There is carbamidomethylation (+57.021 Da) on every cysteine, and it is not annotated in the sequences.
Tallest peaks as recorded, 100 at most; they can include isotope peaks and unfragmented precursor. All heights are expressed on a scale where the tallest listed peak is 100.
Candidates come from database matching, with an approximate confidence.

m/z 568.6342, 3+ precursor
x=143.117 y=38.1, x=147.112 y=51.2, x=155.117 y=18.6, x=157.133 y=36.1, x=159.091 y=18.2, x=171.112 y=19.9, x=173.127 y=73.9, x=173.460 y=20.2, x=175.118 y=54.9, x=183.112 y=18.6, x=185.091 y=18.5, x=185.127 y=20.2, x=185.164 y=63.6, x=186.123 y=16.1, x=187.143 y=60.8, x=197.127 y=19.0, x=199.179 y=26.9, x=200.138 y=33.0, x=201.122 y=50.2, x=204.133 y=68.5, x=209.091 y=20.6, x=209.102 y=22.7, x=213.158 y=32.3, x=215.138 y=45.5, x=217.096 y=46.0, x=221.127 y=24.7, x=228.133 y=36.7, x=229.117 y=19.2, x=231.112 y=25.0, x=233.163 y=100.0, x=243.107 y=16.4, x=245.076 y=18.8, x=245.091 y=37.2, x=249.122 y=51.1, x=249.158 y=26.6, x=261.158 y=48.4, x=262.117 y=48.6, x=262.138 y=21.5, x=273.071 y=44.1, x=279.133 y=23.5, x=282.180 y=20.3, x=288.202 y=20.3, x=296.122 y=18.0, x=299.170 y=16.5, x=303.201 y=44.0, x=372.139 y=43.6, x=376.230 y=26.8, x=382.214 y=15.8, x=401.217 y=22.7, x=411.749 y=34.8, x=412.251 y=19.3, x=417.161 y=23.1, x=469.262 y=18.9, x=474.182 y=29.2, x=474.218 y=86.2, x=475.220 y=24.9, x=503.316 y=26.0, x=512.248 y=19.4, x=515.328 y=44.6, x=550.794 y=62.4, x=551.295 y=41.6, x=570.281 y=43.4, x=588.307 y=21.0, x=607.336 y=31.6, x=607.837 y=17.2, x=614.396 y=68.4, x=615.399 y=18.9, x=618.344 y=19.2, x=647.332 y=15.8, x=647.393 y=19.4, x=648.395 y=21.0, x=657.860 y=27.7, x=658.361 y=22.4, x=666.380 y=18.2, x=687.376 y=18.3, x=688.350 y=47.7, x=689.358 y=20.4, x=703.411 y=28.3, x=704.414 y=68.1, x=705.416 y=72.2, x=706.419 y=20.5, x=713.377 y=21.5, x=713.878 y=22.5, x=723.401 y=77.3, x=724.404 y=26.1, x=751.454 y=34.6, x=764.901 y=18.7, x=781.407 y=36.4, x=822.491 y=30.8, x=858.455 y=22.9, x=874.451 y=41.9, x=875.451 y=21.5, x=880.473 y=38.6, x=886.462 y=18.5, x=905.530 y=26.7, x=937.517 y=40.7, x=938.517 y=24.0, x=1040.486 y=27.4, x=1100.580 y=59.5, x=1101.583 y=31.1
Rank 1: FNQTLYDAHVNLLR
Probability: 0.99
Chemical formula: C77H118N22O22
Matched intensity: 26%
Cleavages seen: 11 of 13
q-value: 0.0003
Identified fragments: 175.118 is y1, 245.091 is b2-NH3, 262.117 is b2, 288.202 is y2, 376.230 is y6(2+), 411.749 is y7(2+), 412.251 is y7(2+) 13C, 469.262 is y8(2+), 515.328 is y4, 550.794 is y9(2+), 551.295 is y9(2+) 13C, 607.336 is y10(2+), 607.837 is y10(2+) 13C, 614.396 is y5, 615.399 is y5 13C, 657.860 is y11(2+), 658.361 is y11(2+) 13C, 713.377 is y12-NH3(2+), 713.878 is y12-NH3(2+) 13C, 751.454 is y6, 822.491 is y7, 937.517 is y8, 938.517 is y8 13C, 1100.580 is y9, 1101.583 is y9 13C

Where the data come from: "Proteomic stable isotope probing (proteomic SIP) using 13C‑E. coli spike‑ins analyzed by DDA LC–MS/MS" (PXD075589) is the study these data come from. Enzyme used for proteolysis: trypsin. Acquisition details: instrument Orbitrap Fusion, fragmentation HCD.